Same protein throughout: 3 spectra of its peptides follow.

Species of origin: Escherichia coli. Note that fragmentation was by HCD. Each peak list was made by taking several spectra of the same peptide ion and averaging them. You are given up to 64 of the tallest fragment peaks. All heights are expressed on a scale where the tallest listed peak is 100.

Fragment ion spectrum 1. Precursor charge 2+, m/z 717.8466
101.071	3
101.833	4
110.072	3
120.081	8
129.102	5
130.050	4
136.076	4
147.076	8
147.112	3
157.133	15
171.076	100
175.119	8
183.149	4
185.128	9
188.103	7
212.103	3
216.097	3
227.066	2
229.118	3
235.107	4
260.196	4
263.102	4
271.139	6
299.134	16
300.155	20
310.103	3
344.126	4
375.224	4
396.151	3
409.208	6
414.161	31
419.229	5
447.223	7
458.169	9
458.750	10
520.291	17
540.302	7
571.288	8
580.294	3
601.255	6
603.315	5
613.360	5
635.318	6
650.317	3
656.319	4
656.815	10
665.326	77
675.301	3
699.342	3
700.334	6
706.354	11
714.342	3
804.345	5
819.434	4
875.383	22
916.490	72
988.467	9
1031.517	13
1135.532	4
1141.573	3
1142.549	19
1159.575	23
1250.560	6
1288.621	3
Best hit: ALDFIAERENQ[Deamidated]Q
Confidence in the match: 0.98
Alternative assignments: none found
What each peak is: 916.490 -> b8; 1159.575 -> b10; 875.383 -> y7; 300.155 -> b3; 1142.549 -> b10-NH3; 157.133 -> a2; 458.750 -> b8 2+; 185.128 -> b2; 988.467 -> y8; 147.076 -> y1; 571.288 -> b10-H2O 2+; 120.081 -> imm(F); 447.223 -> b4; 1250.560 -> y10; 419.229 -> a4; 804.345 -> y6; 130.050 -> y1-NH3; 1135.532 -> y9; 1288.621 -> b11; 675.301 -> y5; 101.071 -> imm(Q); 1141.573 -> b10-H2O; 580.294 -> b10 2+

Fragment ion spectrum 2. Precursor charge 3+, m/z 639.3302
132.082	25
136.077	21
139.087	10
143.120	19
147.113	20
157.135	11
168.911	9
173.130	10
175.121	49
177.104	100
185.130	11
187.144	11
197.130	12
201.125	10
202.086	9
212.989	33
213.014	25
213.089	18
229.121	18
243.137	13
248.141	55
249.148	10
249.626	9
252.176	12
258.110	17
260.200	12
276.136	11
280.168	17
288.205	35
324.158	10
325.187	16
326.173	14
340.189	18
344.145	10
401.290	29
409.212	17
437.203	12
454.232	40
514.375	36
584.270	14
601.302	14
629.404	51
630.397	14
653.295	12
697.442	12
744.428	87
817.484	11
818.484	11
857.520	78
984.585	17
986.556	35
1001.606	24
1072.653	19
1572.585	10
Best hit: [Carbamidomethyl]-GPIEFSNQELDDLIIR
Confidence in the match: 0.99
Alternative assignments: none found
What each peak is: 744.428 -> y6; 857.520 -> y7; 629.404 -> y5; 175.121 -> y1; 454.232 -> b4; 514.375 -> y4; 288.205 -> y2; 986.556 -> y8; 401.290 -> y3; 340.189 -> PIE internal; 325.187 -> b3; 601.302 -> b5; 630.397 -> y5 13C; 344.145 -> LDD internal

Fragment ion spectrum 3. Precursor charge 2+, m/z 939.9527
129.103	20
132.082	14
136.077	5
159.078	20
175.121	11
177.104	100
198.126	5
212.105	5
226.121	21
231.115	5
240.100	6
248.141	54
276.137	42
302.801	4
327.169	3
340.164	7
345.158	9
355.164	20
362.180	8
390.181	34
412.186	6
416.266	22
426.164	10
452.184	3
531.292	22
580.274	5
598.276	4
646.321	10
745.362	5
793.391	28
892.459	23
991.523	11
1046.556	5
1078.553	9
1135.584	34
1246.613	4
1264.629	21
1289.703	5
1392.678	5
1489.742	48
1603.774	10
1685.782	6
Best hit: [Carbamidomethyl]-FANPQEGSVVFDDQIR
Confidence in the match: 0.99
Alternative assignments: none found
What each peak is: 177.104 -> a1; 248.141 -> a2; 1489.742 -> y13; 276.137 -> b2; 1135.584 -> y10; 390.181 -> b3; 793.391 -> y6; 892.459 -> y7; 531.292 -> y4; 416.266 -> y3; 226.121 -> PQ internal; 1264.629 -> y11; 355.164 -> PQE internal; 991.523 -> y8; 175.121 -> y1; 646.321 -> y5; 1603.774 -> y14; 1078.553 -> y9; 362.180 -> VFD internal; 340.164 -> NPQ internal; 412.186 -> PQEG internal; 1392.678 -> y12; 212.105 -> NP internal; 198.126 -> PQ-CO internal; 1246.613 -> y11-H2O

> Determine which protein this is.
Glutamate--tRNA ligase (gltX, P04805).

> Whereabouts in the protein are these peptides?
FANPQEGSVVFDDQIR (142-157), GPIEFSNQELDDLIIR (158-173), ALDFIAERENQQ (460-471).

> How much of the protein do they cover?
The covered part amounts to 44 of 471 residues (9%).